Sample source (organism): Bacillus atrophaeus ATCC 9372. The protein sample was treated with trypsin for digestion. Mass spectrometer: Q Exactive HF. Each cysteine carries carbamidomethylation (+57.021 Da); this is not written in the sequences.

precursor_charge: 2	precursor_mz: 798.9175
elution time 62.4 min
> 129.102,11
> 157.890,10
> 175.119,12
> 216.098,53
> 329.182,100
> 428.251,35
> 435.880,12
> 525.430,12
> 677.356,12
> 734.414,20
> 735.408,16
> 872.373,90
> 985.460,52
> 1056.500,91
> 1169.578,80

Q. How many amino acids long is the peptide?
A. Number of residues: 15.

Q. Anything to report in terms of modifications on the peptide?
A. No, none.

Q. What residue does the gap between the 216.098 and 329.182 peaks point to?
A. Here the gap is 113.084, a match for leucine or isoleucine (L/I) with its residue mass of 113.084.

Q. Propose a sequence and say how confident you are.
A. SQLVIAIGCTGGQHR
Confidence: 0.99

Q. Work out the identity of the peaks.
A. 175.12: y1 | 872.37: y8 | 985.46: y9 | 1056.50: y10 | 1169.58: y11 | 216.10: b2 | 329.18: b3 | 428.25: b4